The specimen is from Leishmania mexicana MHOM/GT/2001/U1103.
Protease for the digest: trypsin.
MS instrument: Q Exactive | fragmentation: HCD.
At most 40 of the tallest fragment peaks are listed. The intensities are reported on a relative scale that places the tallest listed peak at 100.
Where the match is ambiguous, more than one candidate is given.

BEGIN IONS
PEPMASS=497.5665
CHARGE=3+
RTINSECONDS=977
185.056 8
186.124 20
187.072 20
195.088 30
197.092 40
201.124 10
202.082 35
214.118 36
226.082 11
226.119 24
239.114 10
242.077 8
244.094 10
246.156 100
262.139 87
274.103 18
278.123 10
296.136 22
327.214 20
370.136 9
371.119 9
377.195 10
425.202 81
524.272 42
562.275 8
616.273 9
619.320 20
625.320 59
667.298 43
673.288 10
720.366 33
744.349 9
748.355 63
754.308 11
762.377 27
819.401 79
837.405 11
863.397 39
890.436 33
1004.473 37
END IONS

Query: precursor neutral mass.
It is 1489.678 Da, since (m/z − 1.00728) × 3 gives that value.

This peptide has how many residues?
It has 14 residues.

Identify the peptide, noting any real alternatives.
VNSGENAGHTVYDK
Reliability: 99%

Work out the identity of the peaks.
186.12 [a(2)] | 187.07 [int(GE)] | 195.09 [int(GH)] | 197.09 [b(2)-NH3] | 201.12 [int(TV)] | 202.08 [int(NS)] | 214.12 [b(2)] | 226.08 [int(EN-H2O)] | 239.11 [int(HT)] | 244.09 [int(EN)] | 262.14 [y(2)] | 274.10 [int(SGE)] | 278.12 [int(GHT-H2O)] | 296.14 [int(GHT)] | 425.20 [y(3)] | 524.27 [y(4)] | 625.32 [y(5)] | 762.38 [y(6)] | 819.40 [y(7)] | 890.44 [y(8)] | 1004.47 [y(9)]

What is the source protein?
Adenylosuccinate synthetase (LMXM_13_1190, E9APE3), residues 205 to 218.

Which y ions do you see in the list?
y2, y3, y4, y5, y6, y7, y8 and y9.